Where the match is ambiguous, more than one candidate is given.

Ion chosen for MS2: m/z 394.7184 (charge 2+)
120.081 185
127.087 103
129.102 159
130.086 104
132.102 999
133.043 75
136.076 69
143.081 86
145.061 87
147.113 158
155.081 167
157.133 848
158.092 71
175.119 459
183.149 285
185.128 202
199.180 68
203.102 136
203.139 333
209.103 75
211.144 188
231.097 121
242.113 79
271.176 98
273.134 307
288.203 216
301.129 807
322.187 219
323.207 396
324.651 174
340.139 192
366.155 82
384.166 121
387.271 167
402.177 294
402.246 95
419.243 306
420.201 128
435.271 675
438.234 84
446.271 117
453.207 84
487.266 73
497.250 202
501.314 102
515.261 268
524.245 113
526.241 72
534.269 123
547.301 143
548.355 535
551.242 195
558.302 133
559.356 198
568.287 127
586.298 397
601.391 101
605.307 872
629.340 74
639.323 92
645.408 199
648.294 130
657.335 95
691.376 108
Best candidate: HYTIAAL (secure)
Elemental formula: C37H57N9O10
Bond coverage: 5 of 6
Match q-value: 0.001
Organism: Bos taurus
Neutral mass: 787.422 Da
Specificity: one end was not made by the enzyme
Stretches of unproven order: H1-Y2
Peak assignments: 132.102 = y1, 136.076 = Imm-Y, 185.128 = y2-18, 203.139 = y2, 273.134 = a2, 301.129 = b2, 384.166 = b3-18, 402.177 = b3, 487.266 = a4, 497.250 = b4-18, 515.261 = b4, 558.302 = a5, 568.287 = b5-18, 586.298 = b5, 629.340 = a6, 639.323 = b6-18, 657.335 = b6

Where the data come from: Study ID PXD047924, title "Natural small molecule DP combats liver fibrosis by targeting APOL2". Sample origin: Homo sapiens. Sample conditions: strain: LX-2; material: hepatic stellate cell lysate (in vitro labeling); comparison: 10 µM DP-PT probe versus 10 µM DP-PT probe plus 50 µM DP. Protease for the digest: trypsin. Measured on Q Exactive (HCD).